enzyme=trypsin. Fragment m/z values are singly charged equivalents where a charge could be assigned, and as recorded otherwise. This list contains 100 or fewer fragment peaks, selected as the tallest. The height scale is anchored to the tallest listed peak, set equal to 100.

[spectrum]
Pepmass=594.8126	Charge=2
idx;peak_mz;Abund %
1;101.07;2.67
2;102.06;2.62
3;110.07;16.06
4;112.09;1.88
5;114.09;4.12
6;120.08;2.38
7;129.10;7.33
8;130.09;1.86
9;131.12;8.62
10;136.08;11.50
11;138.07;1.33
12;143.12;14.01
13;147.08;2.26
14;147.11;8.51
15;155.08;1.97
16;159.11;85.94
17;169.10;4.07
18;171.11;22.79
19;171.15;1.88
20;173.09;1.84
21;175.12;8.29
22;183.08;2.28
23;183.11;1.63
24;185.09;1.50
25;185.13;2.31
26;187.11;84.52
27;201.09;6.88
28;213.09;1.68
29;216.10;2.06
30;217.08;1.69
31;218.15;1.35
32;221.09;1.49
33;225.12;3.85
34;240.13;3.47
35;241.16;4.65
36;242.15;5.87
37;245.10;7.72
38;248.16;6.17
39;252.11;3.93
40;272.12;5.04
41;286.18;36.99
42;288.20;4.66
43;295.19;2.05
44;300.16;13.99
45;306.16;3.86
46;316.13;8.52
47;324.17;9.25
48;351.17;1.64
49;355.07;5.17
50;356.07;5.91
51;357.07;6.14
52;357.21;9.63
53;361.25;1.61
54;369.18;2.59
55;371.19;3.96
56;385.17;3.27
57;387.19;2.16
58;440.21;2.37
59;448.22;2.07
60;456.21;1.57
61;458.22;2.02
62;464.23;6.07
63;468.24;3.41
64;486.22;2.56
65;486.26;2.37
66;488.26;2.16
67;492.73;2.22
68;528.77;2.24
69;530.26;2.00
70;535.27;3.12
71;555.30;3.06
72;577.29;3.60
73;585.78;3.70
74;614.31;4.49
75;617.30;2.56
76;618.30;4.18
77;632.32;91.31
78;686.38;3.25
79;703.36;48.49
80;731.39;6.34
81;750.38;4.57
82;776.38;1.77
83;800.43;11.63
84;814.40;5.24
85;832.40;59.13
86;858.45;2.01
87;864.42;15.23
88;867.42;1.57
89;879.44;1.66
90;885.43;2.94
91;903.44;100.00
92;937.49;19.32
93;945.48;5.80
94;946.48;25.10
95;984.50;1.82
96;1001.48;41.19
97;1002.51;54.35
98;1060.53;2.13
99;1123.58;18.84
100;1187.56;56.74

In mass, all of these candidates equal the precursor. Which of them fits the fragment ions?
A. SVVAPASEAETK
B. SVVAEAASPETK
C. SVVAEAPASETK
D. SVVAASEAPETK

Answer: C

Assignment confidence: good
Fragment matches:
imm E 102.06
y1-H2O 129.10
y1-NH3 130.09
int. VA-CO 143.12
y1 147.11
a2 159.11
b2-H2O 169.10
int. VA 171.11
int. AE-CO 173.09
int. AE-H2O 183.08
b2 187.11
int. AE 201.09
int. SE 217.08
int. APA 240.13
y2 248.16
int. AEA 272.12
b3 286.18
int. VAE 300.16
b4 357.21
int. AEAP 369.18
int. VAEA 371.19
int. PASE 385.17
y4 464.23
b5-H2O 468.24
b5 486.26
y5 535.27
y6-H2O 614.31
y6 632.32
y7 703.36
y8-H2O 814.40
y8 832.40
y9-H2O 885.43
y9 903.44
y10-H2O 984.50
y10 1002.51